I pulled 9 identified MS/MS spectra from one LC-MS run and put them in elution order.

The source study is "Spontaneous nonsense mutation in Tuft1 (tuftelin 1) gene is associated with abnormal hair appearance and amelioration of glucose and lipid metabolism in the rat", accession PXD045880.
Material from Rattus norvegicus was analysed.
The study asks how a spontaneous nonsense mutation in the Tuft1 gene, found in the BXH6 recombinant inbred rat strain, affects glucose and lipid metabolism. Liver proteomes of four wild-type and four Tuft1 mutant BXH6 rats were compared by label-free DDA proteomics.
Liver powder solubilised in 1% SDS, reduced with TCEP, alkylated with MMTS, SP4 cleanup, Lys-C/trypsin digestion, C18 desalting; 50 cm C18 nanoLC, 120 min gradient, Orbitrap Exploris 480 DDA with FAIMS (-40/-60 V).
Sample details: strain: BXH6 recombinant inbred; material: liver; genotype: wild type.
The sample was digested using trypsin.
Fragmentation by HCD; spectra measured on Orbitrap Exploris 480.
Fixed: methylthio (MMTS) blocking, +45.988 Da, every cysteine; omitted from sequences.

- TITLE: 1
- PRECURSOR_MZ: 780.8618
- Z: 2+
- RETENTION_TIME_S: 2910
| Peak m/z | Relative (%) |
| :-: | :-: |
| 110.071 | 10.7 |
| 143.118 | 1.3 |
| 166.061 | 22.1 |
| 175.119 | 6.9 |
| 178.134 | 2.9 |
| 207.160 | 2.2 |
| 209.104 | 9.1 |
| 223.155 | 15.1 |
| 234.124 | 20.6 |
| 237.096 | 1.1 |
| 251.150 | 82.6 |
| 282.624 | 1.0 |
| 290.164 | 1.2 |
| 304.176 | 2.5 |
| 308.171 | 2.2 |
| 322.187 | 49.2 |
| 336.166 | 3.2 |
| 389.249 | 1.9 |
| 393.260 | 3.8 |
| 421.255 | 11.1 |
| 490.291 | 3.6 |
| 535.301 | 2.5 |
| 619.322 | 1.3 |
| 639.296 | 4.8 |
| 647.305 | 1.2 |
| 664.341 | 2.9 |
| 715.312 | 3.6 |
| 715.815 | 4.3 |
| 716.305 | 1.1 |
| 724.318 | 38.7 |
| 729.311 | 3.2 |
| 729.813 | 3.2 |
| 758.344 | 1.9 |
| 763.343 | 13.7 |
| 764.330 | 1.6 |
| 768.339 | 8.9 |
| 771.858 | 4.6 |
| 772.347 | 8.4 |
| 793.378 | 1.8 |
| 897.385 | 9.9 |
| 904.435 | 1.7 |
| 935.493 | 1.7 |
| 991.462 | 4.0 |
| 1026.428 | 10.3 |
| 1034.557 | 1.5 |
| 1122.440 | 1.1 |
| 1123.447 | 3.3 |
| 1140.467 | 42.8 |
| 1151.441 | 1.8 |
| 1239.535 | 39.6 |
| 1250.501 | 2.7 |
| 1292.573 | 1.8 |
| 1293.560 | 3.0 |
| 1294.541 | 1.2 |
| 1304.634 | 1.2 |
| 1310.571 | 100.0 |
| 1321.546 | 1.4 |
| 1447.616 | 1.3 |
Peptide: LHAVNEEECTTLR [very strong]
Modified residues: only the fixed ones; Chemical formula: C63H105N19O23S2; Error: +1.2 ppm; Intensity explained: 82%; Bond coverage: 10 of 12
Annotation:
| m/z | ion |
|---|---|
| 175.119 | y1 |
| 389.249 | y3 |
| 639.296 | y5 |
| 768.339 | y6 |
| 897.385 | y7 |
| 1026.428 | y8 |
| 1140.467 | y9 |
| 1239.535 | y10 |
| 1310.571 | y11 |
| 724.318 | y12++ |
| 251.150 | b2 |
| 322.187 | b3 |
| 421.255 | b4 |
| 535.301 | b5 |
| 664.341 | b6 |
| 793.378 | b7 |
| 1123.447 | y9-NH3 |
| 1292.573 | y11-H2O |
| 715.312 | y12-H2O++ |
| 304.176 | b3-H2O |
| 223.155 | a2 |
| 393.260 | a4 |
| 771.858 | precursor-H2O++ |
| 772.347 | precursor-NH3++ |
| 209.104 | int. HA |
| 308.171 | int. HAV |
| 110.071 | imm. H |
| 715.815 | y12-H2O++ 13C |

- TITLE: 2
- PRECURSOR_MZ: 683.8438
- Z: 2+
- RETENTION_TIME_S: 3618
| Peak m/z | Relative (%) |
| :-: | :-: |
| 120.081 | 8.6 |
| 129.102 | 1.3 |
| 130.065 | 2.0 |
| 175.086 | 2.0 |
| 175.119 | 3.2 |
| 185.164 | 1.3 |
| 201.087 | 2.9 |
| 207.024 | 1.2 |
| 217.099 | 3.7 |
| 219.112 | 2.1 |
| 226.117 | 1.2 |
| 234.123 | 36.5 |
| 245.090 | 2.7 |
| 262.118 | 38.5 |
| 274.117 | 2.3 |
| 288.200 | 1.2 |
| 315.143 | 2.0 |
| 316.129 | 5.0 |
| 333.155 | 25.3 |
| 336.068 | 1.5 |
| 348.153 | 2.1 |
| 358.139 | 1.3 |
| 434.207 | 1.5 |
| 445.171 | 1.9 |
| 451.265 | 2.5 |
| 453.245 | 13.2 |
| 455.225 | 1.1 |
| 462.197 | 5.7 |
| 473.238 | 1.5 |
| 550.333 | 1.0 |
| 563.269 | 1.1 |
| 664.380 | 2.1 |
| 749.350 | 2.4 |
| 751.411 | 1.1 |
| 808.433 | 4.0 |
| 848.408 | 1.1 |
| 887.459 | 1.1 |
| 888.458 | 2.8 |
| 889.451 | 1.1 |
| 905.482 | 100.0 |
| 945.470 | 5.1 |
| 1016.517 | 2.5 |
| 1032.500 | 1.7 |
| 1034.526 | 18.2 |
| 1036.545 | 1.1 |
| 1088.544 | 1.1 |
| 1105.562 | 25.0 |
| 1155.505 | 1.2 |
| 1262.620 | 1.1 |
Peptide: NFAEPGSNVYLR [very strong]
Modified residues: none; Chemical formula: C61H91N17O19; Error: +3.9 ppm; Intensity explained: 89%; Bond coverage: 10 of 11
Annotation:
| m/z | ion |
|---|---|
| 175.119 | y1 |
| 288.200 | y2 |
| 451.265 | y3 |
| 550.333 | y4 |
| 664.380 | y5 |
| 751.411 | y6 |
| 808.433 | y7 |
| 905.482 | y8 |
| 453.245 | y8++ |
| 1034.526 | y9 |
| 1105.562 | y10 |
| 262.118 | b2 |
| 333.155 | b3 |
| 462.197 | b4 |
| 888.458 | y8-NH3 |
| 1016.517 | y9-H2O |
| 1088.544 | y10-NH3 |
| 245.090 | b2-NH3 |
| 315.143 | b3-H2O |
| 316.129 | b3-NH3 |
| 445.171 | b4-NH3 |
| 234.123 | a2 |
| 201.087 | int. AE |
| 219.112 | int. FA |
| 348.153 | int. FAE |
| 455.225 | int. PGSNV |
| 120.081 | imm. F |
Probably co-isolated: CGESPVWEEASK, 2+, precursor 684.29. Ions: b2 207.024, b3 336.068, y5 563.269, y6 749.350, y8 945.470, y9 1032.500

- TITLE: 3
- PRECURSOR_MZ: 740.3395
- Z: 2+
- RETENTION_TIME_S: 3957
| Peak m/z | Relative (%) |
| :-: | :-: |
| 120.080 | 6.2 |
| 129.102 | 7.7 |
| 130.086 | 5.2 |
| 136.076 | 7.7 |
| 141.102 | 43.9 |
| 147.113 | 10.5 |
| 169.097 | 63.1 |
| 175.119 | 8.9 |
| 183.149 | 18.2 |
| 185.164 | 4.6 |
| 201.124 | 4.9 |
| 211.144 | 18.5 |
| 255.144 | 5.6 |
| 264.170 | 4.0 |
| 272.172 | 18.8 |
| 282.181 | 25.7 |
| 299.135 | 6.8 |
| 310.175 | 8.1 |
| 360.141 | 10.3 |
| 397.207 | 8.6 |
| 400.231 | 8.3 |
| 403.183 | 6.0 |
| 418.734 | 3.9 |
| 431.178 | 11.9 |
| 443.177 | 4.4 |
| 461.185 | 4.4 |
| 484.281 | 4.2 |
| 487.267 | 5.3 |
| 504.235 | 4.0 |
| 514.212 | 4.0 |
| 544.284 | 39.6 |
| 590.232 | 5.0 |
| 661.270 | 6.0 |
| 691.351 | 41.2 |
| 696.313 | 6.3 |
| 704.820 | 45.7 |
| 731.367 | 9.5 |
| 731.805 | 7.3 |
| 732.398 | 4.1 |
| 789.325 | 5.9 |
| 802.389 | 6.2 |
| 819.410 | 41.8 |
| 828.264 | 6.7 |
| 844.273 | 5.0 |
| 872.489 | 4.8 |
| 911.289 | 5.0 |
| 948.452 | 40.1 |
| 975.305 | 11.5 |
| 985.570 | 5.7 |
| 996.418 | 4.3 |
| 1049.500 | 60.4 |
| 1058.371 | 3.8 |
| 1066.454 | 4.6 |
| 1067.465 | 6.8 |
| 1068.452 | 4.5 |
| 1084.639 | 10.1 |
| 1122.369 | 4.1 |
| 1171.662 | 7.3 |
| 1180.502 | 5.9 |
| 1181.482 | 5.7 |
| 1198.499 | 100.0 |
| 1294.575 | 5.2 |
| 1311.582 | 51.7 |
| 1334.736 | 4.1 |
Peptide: APLCTEQFGSGAPR [very strong]
Modified residues: only the fixed ones; Chemical formula: C62H98N18O20S2; Error: -0.1 ppm; Intensity explained: 78%; Bond coverage: 12 of 13
Annotation:
| m/z | ion |
|---|---|
| 175.119 | y1 |
| 272.172 | y2 |
| 400.231 | y4 |
| 487.267 | y5 |
| 544.284 | y6 |
| 691.351 | y7 |
| 819.410 | y8 |
| 948.452 | y9 |
| 1049.500 | y10 |
| 1198.499 | y11 |
| 1311.582 | y12 |
| 704.820 | y13++ |
| 169.097 | b2 |
| 282.181 | b3 |
| 431.178 | b4 |
| 661.270 | b6 |
| 789.325 | b7 |
| 255.144 | y2-NH3 |
| 802.389 | y8-NH3 |
| 696.313 | y13-NH3++ |
| 264.170 | b3-H2O |
| 514.212 | b5-H2O |
| 141.102 | a2 |
| 403.183 | a4 |
| 183.149 | int. PL-CO |
| 211.144 | int. PL |
| 360.141 | int. PLC |
| 461.185 | int. PLCT |
| 590.232 | int. PLCTE |
| 120.080 | imm. F |
Probably co-isolated: RLESIATTLVSYK, 2+, precursor 740.92. Ions: y1 147.113, y2 310.175, y3 397.207, b8 872.489, b9 985.570, b10 1084.639, b11 1171.662, b12 1334.736

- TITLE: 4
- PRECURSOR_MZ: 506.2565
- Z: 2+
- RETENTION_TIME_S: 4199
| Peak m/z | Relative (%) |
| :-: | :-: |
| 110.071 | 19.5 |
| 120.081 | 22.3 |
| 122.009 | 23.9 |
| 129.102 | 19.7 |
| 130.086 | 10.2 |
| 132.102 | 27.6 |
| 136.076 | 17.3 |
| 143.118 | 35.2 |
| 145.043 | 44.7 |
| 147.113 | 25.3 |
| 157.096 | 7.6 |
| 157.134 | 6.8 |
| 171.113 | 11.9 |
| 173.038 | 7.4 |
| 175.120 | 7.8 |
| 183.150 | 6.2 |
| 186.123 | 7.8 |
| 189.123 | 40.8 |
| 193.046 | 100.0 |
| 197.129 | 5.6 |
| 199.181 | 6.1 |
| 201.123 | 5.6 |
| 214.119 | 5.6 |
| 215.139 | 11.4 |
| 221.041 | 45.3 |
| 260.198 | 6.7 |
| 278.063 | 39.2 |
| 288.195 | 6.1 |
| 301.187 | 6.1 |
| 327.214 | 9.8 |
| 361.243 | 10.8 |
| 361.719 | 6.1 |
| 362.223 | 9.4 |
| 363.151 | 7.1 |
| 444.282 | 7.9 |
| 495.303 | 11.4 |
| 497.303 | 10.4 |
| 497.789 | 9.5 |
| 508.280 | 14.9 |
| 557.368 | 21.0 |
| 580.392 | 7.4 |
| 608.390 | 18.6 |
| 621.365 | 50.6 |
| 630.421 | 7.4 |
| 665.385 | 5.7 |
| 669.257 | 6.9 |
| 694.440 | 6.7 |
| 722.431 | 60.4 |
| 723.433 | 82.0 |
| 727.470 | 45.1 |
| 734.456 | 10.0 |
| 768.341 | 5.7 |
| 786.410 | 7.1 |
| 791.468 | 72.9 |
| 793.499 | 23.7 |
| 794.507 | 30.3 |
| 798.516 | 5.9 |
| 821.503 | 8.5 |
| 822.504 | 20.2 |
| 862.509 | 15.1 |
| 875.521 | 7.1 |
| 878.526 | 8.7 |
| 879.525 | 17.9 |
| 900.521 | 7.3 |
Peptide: CAGLLM(ox)TLK [very strong]
Modified residues: oxidation on M6; Chemical formula: C42H78N10O12S3; Error: +2.1 ppm; Intensity explained: 42%; Bond coverage: 8 of 8
Annotation:
| m/z | ion |
|---|---|
| 147.113 | y1 |
| 260.198 | y2 |
| 361.243 | y3 |
| 508.280 | y4 |
| 621.365 | y5 |
| 734.456 | y6 |
| 791.468 | y7 |
| 862.509 | y8 |
| 221.041 | b2 |
| 278.063 | b3 |
| 129.102 | y1-H2O |
| 130.086 | y1-NH3 |
| 444.282 | y4-CH4SO |
| 557.368 | y5-CH4SO |
| 727.470 | y7-CH4SO |
| 122.009 | a1 |
| 193.046 | a2 |

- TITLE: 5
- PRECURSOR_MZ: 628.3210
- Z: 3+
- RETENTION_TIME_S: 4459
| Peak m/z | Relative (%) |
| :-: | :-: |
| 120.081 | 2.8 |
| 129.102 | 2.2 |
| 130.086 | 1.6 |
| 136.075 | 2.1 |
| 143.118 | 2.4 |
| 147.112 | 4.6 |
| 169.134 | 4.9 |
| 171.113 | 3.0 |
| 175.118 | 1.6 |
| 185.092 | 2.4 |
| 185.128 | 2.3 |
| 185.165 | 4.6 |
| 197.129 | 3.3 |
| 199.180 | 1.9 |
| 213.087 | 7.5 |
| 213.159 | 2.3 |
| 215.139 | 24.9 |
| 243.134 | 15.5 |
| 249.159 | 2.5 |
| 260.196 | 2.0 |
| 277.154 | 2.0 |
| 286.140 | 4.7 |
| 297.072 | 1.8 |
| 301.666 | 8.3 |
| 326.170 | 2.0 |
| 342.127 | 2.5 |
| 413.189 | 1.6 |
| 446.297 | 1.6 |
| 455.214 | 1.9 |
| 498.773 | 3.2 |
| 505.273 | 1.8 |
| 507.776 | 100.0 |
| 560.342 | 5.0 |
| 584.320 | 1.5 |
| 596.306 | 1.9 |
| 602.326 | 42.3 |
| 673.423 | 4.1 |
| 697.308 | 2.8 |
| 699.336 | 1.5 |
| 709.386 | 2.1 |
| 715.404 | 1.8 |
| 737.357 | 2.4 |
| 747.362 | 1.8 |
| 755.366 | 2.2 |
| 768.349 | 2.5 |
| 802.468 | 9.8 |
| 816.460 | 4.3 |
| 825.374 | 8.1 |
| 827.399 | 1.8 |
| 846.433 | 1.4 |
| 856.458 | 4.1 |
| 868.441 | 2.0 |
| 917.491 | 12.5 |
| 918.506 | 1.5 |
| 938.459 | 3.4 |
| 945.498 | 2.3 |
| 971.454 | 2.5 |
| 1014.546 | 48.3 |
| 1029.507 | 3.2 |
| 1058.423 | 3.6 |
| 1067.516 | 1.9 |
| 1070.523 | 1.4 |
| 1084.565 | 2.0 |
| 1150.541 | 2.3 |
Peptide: NPSDPSVAGLETIPTATGR [very strong]
Modified residues: none; Chemical formula: C79H131N23O30; Error: -1.1 ppm; Intensity explained: 21%; Bond coverage: 9 of 18
Annotation:
| m/z | ion |
|---|---|
| 175.118 | y1 |
| 505.273 | y5 |
| 602.326 | y6 |
| 301.666 | y6++ |
| 715.404 | y7 |
| 816.460 | y8 |
| 945.498 | y9 |
| 697.308 | b7 |
| 768.349 | b8 |
| 825.374 | b9 |
| 938.459 | b10 |
| 1067.516 | b11 |
| 584.320 | y6-H2O |
| 1150.541 | b12-H2O |
Probably co-isolated: VADIFLASQYK, 2+, precursor 627.84. Ions: y1 147.112, b2 171.113, b3 286.140, y5 596.306, y6 709.386, y7 856.458, y9 1084.565

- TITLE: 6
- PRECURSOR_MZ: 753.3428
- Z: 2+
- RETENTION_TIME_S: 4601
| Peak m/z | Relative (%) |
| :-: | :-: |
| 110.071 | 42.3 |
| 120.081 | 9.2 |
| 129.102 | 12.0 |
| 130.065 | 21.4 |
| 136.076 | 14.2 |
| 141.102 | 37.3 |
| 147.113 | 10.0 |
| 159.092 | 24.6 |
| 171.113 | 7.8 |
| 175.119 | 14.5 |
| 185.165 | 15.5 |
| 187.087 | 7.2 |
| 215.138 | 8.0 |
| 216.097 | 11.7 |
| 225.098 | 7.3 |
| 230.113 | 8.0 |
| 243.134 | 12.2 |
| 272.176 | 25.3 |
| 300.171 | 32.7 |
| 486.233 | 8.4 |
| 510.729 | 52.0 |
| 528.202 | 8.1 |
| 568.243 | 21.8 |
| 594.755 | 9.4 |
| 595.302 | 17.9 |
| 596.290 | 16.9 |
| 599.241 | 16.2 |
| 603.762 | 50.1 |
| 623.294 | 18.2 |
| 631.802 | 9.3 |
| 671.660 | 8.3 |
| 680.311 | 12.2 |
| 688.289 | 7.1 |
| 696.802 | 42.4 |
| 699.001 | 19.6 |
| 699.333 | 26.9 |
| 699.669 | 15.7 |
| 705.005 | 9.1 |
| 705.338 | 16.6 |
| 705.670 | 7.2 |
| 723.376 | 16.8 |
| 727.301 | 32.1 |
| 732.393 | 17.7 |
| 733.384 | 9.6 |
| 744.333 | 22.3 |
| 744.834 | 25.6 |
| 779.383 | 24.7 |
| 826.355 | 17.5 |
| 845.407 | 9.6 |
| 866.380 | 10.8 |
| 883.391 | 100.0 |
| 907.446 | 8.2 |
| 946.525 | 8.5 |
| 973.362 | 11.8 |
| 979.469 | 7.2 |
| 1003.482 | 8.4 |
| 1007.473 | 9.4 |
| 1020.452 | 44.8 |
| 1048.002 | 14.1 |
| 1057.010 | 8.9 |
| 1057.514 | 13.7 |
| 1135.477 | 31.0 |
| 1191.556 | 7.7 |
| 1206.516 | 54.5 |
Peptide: LWADHGVQACFGR [very strong]
Modified residues: only the fixed ones; Chemical formula: C66H96N20O17S2; Error: +0.4 ppm; Intensity explained: 61%; Bond coverage: 10 of 12
Annotation:
| m/z | ion |
|---|---|
| 175.119 | y1 |
| 528.202 | y4 |
| 599.241 | y5 |
| 727.301 | y6 |
| 883.391 | y8 |
| 1020.452 | y9 |
| 510.729 | y9++ |
| 1135.477 | y10 |
| 568.243 | y10++ |
| 1206.516 | y11 |
| 603.762 | y11++ |
| 696.802 | y12++ |
| 300.171 | b2 |
| 486.233 | b4 |
| 623.294 | b5 |
| 680.311 | b6 |
| 779.383 | b7 |
| 907.446 | b8 |
| 594.755 | y11-H2O++ |
| 688.289 | y12-NH3++ |
| 272.176 | a2 |
| 595.302 | a5 |
| 744.333 | precursor-H2O++ |
| 744.834 | precursor-NH3++ |
| 110.071 | imm. H |
| 120.081 | imm. F |
| 159.092 | imm. W |

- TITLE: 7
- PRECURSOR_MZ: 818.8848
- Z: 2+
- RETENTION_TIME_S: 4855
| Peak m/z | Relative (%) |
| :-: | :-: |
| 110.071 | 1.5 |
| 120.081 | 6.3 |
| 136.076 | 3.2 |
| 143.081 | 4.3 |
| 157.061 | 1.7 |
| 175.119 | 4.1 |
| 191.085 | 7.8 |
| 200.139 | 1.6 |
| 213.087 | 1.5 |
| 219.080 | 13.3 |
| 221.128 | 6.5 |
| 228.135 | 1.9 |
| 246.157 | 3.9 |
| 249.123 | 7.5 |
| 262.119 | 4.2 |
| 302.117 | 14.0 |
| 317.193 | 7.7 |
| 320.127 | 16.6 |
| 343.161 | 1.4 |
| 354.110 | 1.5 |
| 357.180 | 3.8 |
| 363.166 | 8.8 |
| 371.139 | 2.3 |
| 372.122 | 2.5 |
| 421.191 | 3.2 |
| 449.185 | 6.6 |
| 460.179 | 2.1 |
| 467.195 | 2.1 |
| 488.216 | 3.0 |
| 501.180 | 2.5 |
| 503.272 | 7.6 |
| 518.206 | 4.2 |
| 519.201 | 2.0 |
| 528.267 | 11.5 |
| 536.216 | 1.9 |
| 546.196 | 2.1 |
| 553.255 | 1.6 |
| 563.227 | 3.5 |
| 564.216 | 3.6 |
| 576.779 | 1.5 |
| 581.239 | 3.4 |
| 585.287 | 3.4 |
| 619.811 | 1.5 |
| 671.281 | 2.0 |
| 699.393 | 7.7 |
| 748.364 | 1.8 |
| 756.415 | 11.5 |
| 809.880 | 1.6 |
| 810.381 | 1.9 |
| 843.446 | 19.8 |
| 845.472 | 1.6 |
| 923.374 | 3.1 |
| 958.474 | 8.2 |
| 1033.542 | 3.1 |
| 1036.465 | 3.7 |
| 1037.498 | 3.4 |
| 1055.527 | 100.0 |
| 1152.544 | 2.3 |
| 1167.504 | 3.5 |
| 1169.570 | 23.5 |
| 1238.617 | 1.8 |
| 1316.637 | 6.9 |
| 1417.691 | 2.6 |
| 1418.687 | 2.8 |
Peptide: SMTFNPDSGPVWAAR as its M+1 isotope [strong]
Modified residues: none; Chemical formula: C72H106N20O22S; Intensity explained: 82%; Bond coverage: 12 of 14
Annotation:
| m/z | ion |
|---|---|
| 175.119 | y1 |
| 246.157 | y2 |
| 317.193 | y3 |
| 503.272 | y4 |
| 699.393 | y6 |
| 756.415 | y7 |
| 843.446 | y8 |
| 958.474 | y9 |
| 1055.527 | y10 |
| 528.267 | y10++ |
| 1169.570 | y11 |
| 585.287 | y11++ |
| 1316.637 | y12 |
| 1417.691 | y13 |
| 219.080 | b2 |
| 320.127 | b3 |
| 467.195 | b4 |
| 581.239 | b5 |
| 1152.544 | y11-NH3 |
| 576.779 | y11-NH3++ |
| 302.117 | b3-H2O |
| 449.185 | b4-H2O |
| 563.227 | b5-H2O |
| 564.216 | b5-NH3 |
| 191.085 | a2 |
| 143.081 | int. AA |
| 213.087 | int. PD |
| 221.128 | int. TF-CO |
| 249.123 | int. TF |
| 262.119 | int. FN |
| 363.166 | int. TFN |
| 120.081 | imm. F |
| 1418.687 | y13 13C |

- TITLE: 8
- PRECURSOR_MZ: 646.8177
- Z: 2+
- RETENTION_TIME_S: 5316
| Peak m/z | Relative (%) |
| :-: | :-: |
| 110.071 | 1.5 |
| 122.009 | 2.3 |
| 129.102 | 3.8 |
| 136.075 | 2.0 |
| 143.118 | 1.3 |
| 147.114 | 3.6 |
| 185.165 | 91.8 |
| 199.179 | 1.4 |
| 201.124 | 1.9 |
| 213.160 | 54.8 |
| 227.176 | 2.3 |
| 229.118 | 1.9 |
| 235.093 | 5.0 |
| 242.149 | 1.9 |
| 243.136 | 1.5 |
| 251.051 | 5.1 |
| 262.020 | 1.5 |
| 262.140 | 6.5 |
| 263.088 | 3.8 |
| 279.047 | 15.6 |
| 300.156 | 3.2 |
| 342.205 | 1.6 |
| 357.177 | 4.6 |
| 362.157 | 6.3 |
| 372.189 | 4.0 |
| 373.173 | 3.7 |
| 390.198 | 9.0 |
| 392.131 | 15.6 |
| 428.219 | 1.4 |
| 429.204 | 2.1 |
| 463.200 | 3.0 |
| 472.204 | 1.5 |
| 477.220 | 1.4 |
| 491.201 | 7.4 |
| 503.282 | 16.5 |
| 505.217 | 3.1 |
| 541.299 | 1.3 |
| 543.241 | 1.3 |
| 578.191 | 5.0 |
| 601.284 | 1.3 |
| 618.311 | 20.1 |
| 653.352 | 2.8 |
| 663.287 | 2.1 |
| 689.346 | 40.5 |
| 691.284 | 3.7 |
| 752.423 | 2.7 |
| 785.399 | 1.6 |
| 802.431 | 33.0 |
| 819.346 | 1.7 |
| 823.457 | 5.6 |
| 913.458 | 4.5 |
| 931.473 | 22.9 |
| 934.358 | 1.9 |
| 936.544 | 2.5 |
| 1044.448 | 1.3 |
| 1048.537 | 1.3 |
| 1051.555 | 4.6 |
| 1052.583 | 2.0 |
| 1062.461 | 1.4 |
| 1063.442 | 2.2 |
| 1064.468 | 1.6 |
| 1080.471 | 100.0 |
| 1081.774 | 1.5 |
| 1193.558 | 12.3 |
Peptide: VLCELADLQDK [very strong]
Modified residues: only the fixed ones; Chemical formula: C54H93N13O19S2; Error: +4.4 ppm; Intensity explained: 89%; Bond coverage: 10 of 10
Annotation:
| m/z | ion |
|---|---|
| 147.114 | y1 |
| 262.140 | y2 |
| 390.198 | y3 |
| 503.282 | y4 |
| 618.311 | y5 |
| 689.346 | y6 |
| 802.431 | y7 |
| 931.473 | y8 |
| 1080.471 | y9 |
| 1193.558 | y10 |
| 213.160 | b2 |
| 362.157 | b3 |
| 491.201 | b4 |
| 129.102 | y1-H2O |
| 372.189 | y3-H2O |
| 373.173 | y3-NH3 |
| 601.284 | y5-NH3 |
| 785.399 | y7-NH3 |
| 913.458 | y8-H2O |
| 1062.461 | y9-H2O |
| 1063.442 | y9-NH3 |
| 185.165 | a2 |
| 201.124 | int. DL-CO |
| 229.118 | int. DL |
| 235.093 | int. LC-CO |
| 242.149 | int. LQ |
| 243.136 | int. EL |
| 251.051 | int. CE-CO |
| 263.088 | int. LC |
| 279.047 | int. CE |
| 300.156 | int. LAD |
| 357.177 | int. DLQ |
| 392.131 | int. LCE |
| 472.204 | int. DLQD |
| 505.217 | int. LCEL |

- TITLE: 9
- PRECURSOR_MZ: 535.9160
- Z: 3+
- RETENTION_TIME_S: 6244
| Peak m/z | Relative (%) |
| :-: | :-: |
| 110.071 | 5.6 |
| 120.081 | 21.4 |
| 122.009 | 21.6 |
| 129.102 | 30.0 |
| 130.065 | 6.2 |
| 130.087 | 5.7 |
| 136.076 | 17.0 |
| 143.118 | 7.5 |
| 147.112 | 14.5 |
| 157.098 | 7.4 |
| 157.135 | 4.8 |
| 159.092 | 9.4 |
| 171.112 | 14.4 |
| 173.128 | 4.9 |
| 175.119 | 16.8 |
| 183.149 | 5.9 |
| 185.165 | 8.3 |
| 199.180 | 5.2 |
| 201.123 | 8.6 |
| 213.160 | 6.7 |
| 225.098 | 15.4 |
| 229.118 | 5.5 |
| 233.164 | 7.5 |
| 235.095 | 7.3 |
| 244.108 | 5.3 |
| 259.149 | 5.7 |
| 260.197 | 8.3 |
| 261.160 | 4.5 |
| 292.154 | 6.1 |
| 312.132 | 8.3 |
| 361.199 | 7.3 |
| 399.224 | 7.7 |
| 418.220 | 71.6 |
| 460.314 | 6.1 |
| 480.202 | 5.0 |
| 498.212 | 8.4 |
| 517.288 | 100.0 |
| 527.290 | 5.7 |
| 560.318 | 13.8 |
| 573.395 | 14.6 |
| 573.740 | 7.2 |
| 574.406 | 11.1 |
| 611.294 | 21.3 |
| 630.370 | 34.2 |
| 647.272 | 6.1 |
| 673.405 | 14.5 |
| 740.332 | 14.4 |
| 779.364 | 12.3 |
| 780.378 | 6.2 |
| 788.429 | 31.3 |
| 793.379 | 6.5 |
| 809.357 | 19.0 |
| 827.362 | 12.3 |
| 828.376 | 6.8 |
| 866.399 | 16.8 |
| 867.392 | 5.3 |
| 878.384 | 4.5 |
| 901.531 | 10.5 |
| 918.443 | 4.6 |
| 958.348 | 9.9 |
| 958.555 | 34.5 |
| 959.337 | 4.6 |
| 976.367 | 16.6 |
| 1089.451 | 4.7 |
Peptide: SHSWLESCIVGWR [very strong]
Modified residues: only the fixed ones; Chemical formula: C71H104N20O19S2; Error: +2.1 ppm; Intensity explained: 56%; Bond coverage: 11 of 12
Annotation:
| m/z | ion |
|---|---|
| 175.119 | y1 |
| 361.199 | y2 |
| 418.220 | y3 |
| 517.288 | y4 |
| 259.149 | y4++ |
| 630.370 | y5 |
| 779.364 | y6 |
| 866.399 | y7 |
| 225.098 | b2 |
| 312.132 | b3 |
| 498.212 | b4 |
| 611.294 | b5 |
| 740.332 | b6 |
| 827.362 | b7 |
| 976.367 | b8 |
| 1089.451 | b9 |
| 480.202 | b4-H2O |
| 809.357 | b7-H2O |
| 958.348 | b8-H2O |
| 129.102 | int. VG-CO |
| 157.098 | int. VG |
| 185.165 | int. IV-CO |
| 213.160 | int. IV |
| 244.108 | int. GW |
| 110.071 | imm. H |
| 159.092 | imm. W |